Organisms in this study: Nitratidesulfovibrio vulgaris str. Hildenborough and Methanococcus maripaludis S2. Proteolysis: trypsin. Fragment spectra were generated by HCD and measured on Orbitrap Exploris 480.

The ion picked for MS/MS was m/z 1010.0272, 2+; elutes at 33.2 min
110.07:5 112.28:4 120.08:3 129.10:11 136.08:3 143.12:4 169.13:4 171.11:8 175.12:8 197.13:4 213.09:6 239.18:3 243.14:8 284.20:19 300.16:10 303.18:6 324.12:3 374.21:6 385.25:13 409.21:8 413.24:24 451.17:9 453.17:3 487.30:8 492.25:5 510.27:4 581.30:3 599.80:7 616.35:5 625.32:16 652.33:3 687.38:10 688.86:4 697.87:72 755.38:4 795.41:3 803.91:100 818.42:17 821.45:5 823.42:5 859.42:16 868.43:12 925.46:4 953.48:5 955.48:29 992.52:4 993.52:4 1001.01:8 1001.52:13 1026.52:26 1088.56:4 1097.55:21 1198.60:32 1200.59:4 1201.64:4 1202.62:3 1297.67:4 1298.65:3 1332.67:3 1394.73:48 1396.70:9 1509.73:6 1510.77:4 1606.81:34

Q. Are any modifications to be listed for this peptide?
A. Modifications to report: none.

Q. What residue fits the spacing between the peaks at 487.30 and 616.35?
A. A difference of 129.05 is observed; it matches glutamate (E), residue mass 129.04.

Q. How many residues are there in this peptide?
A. 20 amino acid residues.

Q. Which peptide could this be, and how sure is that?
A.
#1 LGIEPDPVTAAHMAELAGAR	0.99

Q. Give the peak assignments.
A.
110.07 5 imm. H
112.28 4 ?
120.08 3 ?
129.10 11 ?
136.08 3 ?
143.12 4 a2
169.13 4 int PV-CO
171.11 8 b2
175.12 8 y1
197.13 4 int PV
213.09 6 int PD
239.18 3 ?
243.14 8 int IE
284.20 19 b3
300.16 10 int GIE
303.18 6 y3
324.12 3 ?
374.21 6 y4
385.25 13 a4
409.21 8 int PDPV
413.24 24 b4
451.17 9 ?
453.17 3 ?
487.30 8 y5
492.25 5 ?
510.27 4 ?
581.30 3 int PDPVTA
599.80 7 y12^2+
616.35 5 y6
625.32 16 b6
652.33 3 ?
687.38 10 y7
688.86 4 y14-H2O^2+
697.87 72 y14^2+
755.38 4 y15^2+
795.41 3 ?
803.91 100 y16^2+
818.42 17 y8
821.45 5 b8
823.42 5 b16^2+
859.42 16 y17-H2O^2+
868.43 12 y17^2+
925.46 4 ?
953.48 5 y19^2+
955.48 29 y9
992.52 4 ?
993.52 4 ?
1001.01 8 p-H2O^2+
1001.52 13 p-NH3^2+
1026.52 26 y10
1088.56 4 ?
1097.55 21 y11
1198.60 32 y12
1200.59 4 ?
1201.64 4 ?
1202.62 3 ?
1297.67 4 y13
1298.65 3 ?
1332.67 3 b13
1394.73 48 y14
1396.70 9 ?
1509.73 6 ?
1510.77 4 ?
1606.81 34 y16

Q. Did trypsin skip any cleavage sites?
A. No missed cleavages.

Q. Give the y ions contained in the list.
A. y1, y3, y4, y5, y6, y7, y8, y9, y10, y11, y12, y13, y14, y15, y16, y17 and y19.

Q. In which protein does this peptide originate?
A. Pyridoxine 5'-phosphate synthase (pdxJ, Q3V891, Nitratidesulfovibrio vulgaris), residues 19 to 38.

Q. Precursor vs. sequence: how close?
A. Calculated m/z: 1010.0200; error: +7.1 ppm.